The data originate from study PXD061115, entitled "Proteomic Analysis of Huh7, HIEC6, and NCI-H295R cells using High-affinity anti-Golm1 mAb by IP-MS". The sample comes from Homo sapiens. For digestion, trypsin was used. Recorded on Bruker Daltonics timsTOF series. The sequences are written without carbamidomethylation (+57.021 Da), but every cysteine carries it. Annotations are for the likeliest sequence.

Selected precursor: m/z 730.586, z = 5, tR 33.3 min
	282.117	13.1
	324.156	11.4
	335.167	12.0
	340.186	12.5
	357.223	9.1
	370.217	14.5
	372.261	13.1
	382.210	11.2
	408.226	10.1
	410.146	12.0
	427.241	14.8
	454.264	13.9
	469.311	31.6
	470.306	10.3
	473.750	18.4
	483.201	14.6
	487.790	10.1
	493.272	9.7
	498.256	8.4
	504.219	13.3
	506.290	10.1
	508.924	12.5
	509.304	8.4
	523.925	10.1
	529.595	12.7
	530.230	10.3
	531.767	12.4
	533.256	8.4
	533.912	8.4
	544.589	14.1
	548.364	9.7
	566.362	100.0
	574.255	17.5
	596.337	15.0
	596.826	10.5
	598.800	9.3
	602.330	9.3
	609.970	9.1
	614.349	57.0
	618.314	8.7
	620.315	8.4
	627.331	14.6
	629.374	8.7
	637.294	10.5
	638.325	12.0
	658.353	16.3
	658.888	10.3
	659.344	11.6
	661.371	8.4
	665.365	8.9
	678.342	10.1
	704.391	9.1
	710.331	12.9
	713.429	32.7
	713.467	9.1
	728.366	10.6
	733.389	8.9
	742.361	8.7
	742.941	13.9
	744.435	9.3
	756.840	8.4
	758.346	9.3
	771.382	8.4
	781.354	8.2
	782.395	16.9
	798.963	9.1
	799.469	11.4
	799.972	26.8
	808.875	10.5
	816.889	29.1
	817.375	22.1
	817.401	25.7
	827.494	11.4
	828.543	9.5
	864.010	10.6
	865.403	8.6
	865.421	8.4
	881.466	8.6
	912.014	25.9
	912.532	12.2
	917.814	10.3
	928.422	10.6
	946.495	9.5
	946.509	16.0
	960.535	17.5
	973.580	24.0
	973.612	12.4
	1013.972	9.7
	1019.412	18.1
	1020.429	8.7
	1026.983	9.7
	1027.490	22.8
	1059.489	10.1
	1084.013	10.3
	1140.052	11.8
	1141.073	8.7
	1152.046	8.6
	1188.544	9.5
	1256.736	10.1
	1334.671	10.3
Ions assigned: {"372.261": "y3 +KPK", "469.311": "y4 +P", "566.362": "y5 +P", "713.429": "y6 +F", "357.223": "y6^2", "973.580": "y8 +FI", "1256.736": "y11 +PSV", "798.963": "y15^2", "912.014": "y17^2 +PE", "960.535": "y18^2 +P", "614.349": "b6", "1059.489": "b10", "816.889": "b15^2", "865.421": "b16^2 +P", "1026.983": "b19^2 +PPE", "1140.052": "b21^2 +LL", "596.337": "b6-H2O", "881.466": "b9-H2O", "728.366": "b14-NH3^2", "324.156": "int PPE", "340.186": "int PEL", "408.226": "int FIF", "799.469": "y15^2+i", "1027.490": "b19^2+i"}
Interpretation: VDKTVAPSTCSKPTCPPPELLGGPSVFIFPPKPK (0.90)
Molecular formula: C167H266N40O47S2 | Explained intensity: 36% | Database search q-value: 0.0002 | Neutral mass: 3647.894 Da | Order not fixed by the main ion series: V1-A6, P7-C10, S11-C15, P18-E19, P24-V26, F27-I28, K32-K34